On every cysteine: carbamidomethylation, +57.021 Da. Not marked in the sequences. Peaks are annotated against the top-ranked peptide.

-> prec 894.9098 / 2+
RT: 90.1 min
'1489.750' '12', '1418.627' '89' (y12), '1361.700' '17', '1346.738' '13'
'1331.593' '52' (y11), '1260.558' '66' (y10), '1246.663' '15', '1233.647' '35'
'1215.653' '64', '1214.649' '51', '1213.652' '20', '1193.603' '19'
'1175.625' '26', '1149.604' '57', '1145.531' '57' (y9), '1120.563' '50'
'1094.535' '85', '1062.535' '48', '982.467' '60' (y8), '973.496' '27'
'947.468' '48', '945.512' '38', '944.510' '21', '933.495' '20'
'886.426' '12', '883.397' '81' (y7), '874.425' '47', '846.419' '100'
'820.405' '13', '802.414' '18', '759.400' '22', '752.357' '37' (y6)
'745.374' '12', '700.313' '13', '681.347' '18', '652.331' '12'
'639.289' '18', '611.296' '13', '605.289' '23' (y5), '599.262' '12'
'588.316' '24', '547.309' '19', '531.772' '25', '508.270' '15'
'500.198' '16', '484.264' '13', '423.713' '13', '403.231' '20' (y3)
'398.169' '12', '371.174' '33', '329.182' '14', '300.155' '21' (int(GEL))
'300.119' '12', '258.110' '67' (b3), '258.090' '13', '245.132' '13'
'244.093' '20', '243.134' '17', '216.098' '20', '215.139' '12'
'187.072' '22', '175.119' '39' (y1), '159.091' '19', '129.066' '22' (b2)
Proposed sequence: AGELSADYVMFSDLDR, almost certain, 99%
Chemical formula: C77H117N19O28S; Theoretical neutral mass: 1787.8036 Da; Mass error: +0.8 ppm; Backbone bonds with an ion: 12 of 15; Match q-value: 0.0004; Protein match: Thiamine phosphate synthase (EHO51_14020, A0A3G8M6Y5); Order not fixed by the main ion series: A1-G2, S12-D13, L14-D15

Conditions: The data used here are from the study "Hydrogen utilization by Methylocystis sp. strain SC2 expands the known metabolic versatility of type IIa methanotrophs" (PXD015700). The sample was prepared from Methylocystis hydrogenophila. Recorded for this sample: strain: SC2; material: cells. Cleavage enzyme: trypsin. Acquired on Q Exactive.